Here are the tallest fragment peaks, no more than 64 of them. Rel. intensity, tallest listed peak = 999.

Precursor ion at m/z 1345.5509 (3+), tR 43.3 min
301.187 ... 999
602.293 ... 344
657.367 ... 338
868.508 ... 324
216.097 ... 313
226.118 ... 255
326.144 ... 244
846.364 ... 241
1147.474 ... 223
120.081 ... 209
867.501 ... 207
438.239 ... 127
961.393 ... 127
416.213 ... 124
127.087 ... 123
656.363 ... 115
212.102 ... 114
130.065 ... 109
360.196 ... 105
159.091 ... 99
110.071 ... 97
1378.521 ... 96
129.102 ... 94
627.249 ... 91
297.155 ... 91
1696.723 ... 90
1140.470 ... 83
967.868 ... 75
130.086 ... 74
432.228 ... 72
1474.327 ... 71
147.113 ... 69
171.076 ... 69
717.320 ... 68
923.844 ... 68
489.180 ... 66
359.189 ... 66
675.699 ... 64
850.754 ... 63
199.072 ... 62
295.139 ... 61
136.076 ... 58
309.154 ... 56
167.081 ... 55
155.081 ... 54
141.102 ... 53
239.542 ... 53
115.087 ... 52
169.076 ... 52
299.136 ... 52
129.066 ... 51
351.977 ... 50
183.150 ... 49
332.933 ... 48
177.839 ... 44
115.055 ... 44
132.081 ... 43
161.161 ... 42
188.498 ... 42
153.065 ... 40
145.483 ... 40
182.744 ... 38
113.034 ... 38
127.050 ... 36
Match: TNTPNNWDTAFGHPQAYQGPATGDDDDWDEDWDGPK at M+1
P(correct): 85%
Runners-up: none
Theoretical neutral mass: 4032.6372 Da
Matched intensity: 57%
Protein: Sorting nexin-9 (SNX9, Q9Y5X1)
Location: 138-173
Protein's organism: Homo sapiens
Assignments: y3+ = 301.187, y5+ = 602.293, b2+ = 216.097, int(PQ) = 226.118, int(PNN) = 326.144, y7+ = 846.364, y9+ = 1147.474, imm(F) = 120.081, y8+ = 961.393, y4+ = 416.213, int(GP-CO) = 127.087, int(PN) = 212.102, imm(W) = 159.091, imm(H) = 110.071, y1-H2O+ = 129.102, int(PNNWD) = 627.249, int(PQA) = 297.155, y1-NH3+ = 130.086, y1+ = 147.113, y6+ = 717.320, b2-NH3+ = 199.072, imm(Y) = 136.076, int(GP) = 155.081, b3-H2O+ = 299.136

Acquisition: The analysed material came from Homo sapiens. Which fragmentation method? HCD.